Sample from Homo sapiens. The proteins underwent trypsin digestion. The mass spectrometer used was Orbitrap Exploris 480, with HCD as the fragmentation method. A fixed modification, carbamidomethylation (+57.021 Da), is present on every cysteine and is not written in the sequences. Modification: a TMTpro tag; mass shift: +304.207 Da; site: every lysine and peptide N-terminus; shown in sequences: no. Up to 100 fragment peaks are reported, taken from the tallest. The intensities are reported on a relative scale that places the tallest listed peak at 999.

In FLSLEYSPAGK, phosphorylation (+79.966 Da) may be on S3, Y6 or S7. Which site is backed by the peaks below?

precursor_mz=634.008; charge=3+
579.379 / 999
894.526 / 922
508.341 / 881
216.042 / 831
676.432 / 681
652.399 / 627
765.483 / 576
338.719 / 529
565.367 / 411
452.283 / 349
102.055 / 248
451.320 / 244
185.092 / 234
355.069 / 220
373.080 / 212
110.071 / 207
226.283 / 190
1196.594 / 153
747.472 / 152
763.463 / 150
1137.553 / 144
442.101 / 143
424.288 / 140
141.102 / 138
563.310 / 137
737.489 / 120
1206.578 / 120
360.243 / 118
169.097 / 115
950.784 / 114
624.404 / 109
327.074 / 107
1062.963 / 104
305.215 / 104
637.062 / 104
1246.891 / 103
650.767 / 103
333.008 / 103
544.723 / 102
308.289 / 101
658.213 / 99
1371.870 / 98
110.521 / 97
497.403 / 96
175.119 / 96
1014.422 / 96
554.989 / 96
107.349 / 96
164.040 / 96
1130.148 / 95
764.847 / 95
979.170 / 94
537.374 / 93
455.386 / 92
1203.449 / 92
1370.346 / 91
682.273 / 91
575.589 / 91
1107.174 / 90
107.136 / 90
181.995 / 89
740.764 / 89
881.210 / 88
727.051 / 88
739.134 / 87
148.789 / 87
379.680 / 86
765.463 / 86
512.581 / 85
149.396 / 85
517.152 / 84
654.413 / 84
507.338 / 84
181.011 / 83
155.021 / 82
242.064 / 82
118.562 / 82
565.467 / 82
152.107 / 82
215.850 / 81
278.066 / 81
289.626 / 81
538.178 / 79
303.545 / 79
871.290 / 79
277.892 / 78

Y6, not S7, is consistent with y5 at 763.463 and b6 at 1137.553. Placement on Y6 fits b3 at 652.399, b4 at 765.483 and b5 at 894.526; placement on S3 does not. The peptide is FLSLEY(+79.97)SPAGK; the site is Y6.

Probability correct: 0.99
Fragment ions: {"102.055": "immonium E", "141.102": "int(PA-CO)", "169.097": "int(PA)", "185.092": "int(SP)", "216.042": "immonium Y(ph)", "305.215": "whole tag", "338.719": "y4^2", "355.069": "int(EY(+79.97)-H2O)", "373.080": "int(EY(+79.97))", "424.288": "a1", "451.320": "y1", "452.283": "b1", "508.341": "y2", "537.374": "a2", "565.367": "b2", "579.379": "y3", "624.404": "a3", "652.399": "b3", "676.432": "y4", "737.489": "a4", "747.472": "b4-H2O", "763.463": "y5", "765.483": "b4", "894.526": "b5", "1137.553": "b6", "1206.578": "b7-H2O"}